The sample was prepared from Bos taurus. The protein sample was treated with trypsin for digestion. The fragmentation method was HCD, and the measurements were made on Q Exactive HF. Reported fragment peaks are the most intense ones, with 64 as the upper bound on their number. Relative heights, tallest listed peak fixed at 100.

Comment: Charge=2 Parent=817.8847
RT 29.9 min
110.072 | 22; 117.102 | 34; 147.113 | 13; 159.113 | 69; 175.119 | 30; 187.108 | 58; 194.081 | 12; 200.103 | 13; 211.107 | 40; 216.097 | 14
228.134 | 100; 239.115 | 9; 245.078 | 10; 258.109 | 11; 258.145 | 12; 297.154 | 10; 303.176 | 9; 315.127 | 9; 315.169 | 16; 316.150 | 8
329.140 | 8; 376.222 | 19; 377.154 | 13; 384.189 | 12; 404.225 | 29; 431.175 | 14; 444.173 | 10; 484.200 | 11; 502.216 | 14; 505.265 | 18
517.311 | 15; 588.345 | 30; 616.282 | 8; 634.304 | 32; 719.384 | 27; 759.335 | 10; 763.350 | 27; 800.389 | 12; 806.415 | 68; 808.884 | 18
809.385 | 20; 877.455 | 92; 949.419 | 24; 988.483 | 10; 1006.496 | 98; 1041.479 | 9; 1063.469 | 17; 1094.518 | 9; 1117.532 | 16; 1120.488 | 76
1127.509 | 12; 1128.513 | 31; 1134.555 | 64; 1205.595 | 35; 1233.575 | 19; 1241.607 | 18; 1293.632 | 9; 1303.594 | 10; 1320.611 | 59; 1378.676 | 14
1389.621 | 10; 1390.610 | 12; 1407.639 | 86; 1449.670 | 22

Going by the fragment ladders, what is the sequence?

The precursor, m/z 817.8847 with charge state 2+, has neutral mass 1633.755 Da.

y ions: C-terminus first, starting mass water plus a proton (19.018):
y1 147.113: +128.095 = K
y3 376.222: +229.109 = a gap that may be Q + T (this step gives no order)
y4 505.265: +129.043 = E
y5 634.304: +129.039 = E
y6 763.350: +129.046 = E
y7 949.419: +186.069 = W
y8 1063.469: +114.050 = N
y9 1120.488: +57.019 = G
y10 1233.575: +113.087 = L/I
y11 1320.611: +87.036 = S
y12 1407.639: +87.028 = S
Between the last y ion and the whole peptide (MH+): 227.12 = a gap that may be A + R, or L/I + N, or Q + V (this step gives no order)

Reading from the N-terminal end, the b series starts at a proton (1.007):
b2 228.134: +227.127 = a gap that may be A + R, or L/I + N, or Q + V (this step gives no order)
b3 315.169: +87.035 = S

Putting the steps together: (227.127 Da)SSLGNWEEE(229.109 Da)K. This is not a full sequence. I and L are not distinguished.

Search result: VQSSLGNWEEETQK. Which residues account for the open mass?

227.127 Da is VQ, whose residues add up to 227.127.
229.109 Da is TQ, whose residues add up to 229.106.
Total: 1633.758 Da calculated, 1633.755 Da from the precursor.

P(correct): 0.99
Peak labels:
y1	147.11
b2-NH3	211.11
int QS	216.10
b2	228.13
y2-NH3	258.15
b3-H2O	297.15
b3	315.17
y3	376.22
b4-H2O	384.19
y4	505.27
y5	634.30
y13-H2O++	759.34
y6	763.35
precursor-H2O++	808.88
precursor-NH3++	809.39
y7	949.42
y8	1063.47
y9	1120.49
y10	1233.58
y11-NH3	1303.59
y11	1320.61
y12-H2O	1389.62
y12-NH3	1390.61
y12	1407.64